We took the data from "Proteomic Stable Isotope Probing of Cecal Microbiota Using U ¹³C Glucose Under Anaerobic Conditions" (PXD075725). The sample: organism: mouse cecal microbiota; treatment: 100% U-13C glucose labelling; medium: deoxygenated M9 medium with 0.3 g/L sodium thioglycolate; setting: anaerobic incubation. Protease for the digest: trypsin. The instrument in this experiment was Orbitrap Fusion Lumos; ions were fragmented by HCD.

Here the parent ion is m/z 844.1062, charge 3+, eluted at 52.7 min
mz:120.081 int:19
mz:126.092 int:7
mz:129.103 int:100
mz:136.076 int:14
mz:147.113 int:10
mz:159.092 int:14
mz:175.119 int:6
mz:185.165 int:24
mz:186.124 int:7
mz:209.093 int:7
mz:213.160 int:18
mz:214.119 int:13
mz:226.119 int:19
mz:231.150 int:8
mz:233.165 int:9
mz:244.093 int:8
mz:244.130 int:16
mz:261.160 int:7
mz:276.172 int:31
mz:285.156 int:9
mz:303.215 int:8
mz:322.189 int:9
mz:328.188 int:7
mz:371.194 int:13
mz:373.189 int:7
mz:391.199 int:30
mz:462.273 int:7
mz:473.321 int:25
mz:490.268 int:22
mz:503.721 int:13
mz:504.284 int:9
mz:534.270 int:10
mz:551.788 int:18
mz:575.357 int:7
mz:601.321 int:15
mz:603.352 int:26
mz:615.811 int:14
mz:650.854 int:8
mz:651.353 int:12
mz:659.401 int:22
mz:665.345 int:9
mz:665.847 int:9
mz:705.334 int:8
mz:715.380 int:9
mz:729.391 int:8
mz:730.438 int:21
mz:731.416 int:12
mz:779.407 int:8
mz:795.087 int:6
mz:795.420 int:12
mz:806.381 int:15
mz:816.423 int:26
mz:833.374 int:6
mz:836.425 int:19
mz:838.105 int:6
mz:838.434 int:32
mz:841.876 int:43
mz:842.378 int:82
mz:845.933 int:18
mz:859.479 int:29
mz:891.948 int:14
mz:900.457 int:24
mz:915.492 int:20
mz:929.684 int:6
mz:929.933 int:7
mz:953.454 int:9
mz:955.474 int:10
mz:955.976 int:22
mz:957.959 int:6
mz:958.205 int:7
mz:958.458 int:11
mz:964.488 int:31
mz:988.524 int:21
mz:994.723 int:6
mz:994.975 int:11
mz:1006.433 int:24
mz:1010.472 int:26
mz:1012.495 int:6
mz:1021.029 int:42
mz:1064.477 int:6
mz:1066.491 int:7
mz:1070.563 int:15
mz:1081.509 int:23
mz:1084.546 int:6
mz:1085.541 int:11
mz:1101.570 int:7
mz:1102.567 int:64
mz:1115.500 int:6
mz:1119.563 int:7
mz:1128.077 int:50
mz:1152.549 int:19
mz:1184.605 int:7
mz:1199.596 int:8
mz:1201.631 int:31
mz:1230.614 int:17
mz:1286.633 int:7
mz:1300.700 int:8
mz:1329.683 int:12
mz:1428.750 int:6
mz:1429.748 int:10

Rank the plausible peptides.
FKDVLQQNGAEVVNEEAWGLRK - very strong

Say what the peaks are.
147.113 = y_1+, 303.215 = y_2+, 473.321 = y_4+, 659.401 = y_5+, 730.438 = y_6+, 988.524 = y_8+, 1102.567 = y_9+, 551.788 = y_9++, 1201.631 = y_10+, 601.321 = y_10++, 1300.700 = y_11+, 650.854 = y_11++, 1429.748 = y_12+, 715.380 = y_12++, 779.407 = y_14++, 900.457 = y_16++, 964.488 = y_17++, 1021.029 = y_18++, 1070.563 = y_19++, 1128.077 = y_20++, 795.087 = y_21+++, 276.172 = b_2+, 391.199 = b_3+, 490.268 = b_4+, 603.352 = b_5+, 731.416 = b_6+, 1101.570 = b_10+, 1230.614 = b_11+, 615.811 = b_11++, 1329.683 = b_12+, 665.345 = b_12++, 1428.750 = b_13+, 836.425 = b_15++, 129.103 = y_1-H2O+, 1085.541 = y_9-NH3+, 1184.605 = y_10-NH3+, 955.474 = y_17-H2O++, 955.976 = y_17-NH3++, 1119.563 = y_20-NH3++, 373.189 = b_3-H2O+, 1084.546 = b_10-NH3+, 462.273 = a_4+, 575.357 = a_5+, 838.105 = parent-H2O+++, 838.434 = parent-NH3+++, 186.124 = internal-VN-CO, 214.119 = internal-VN, 244.093 = internal-NE, 244.130 = internal-KD, 328.188 = internal-DVL, 120.081 = immonium F, 159.092 = immonium W, 651.353 = y_11++ isotope, 665.847 = b_12++ isotope, 795.420 = y_21+++ isotope
Likely co-fragmented peptide: VLASYAAGFTGNPDFR/2 at m/z 843.42, with 175.119 = y_1+, 213.160 = b_2+, 322.189 = y_2+, 534.270 = y_4+, 705.334 = y_6+, 806.381 = y_7+, 953.454 = y_8+, 1010.472 = y_9+, 1081.509 = y_10+, 1152.549 = y_11+